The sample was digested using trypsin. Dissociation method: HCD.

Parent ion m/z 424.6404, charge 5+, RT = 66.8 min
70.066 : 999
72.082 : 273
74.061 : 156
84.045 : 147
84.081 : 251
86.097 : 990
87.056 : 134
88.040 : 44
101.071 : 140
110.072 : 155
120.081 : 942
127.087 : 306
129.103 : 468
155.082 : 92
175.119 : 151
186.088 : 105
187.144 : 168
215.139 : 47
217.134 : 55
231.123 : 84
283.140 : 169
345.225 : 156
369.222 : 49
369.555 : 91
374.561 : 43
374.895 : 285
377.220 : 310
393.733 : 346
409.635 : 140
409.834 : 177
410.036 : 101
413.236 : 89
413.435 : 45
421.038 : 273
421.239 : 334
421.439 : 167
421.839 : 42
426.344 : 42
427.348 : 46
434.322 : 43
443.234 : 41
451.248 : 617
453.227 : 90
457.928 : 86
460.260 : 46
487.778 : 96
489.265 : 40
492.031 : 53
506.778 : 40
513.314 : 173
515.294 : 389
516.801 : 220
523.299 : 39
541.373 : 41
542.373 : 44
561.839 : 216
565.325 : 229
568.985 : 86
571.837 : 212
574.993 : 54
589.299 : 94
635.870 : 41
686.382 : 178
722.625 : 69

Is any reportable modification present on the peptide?
No modification to report.

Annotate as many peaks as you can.
175.12 → y1 +R
345.23 → y3 +GL
393.73 → y7^2
451.25 → y8^2 +D
515.29 → y9^2 +K
571.84 → y10^2 +I
635.87 → y11^2 +Q
686.38 → y12^2 +T
457.93 → y12^3
574.99 → y15^3 +HTL
413.24 → y18^5 +PNK
155.08 → b2 +GP
489.27 → b9^2
506.78 → y9-NH3^2
127.09 → a2
421.04 → precursor-H2O^5
421.24 → precursor-NH3^5
187.14 → internal TL-CO
215.14 → internal TL
70.07 → immonium P
72.08 → immonium V
74.06 → immonium T
84.05 → immonium Q-NH3
84.08 → immonium K-NH3
86.10 → immonium L/I
87.06 → immonium N
88.04 → immonium D
101.07 → immonium Q
110.07 → immonium H
413.44 → y18^5 M+1
421.44 → precursor-NH3^5 M+1

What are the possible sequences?
GPNKHTLTQIKDAVRDGLR - confident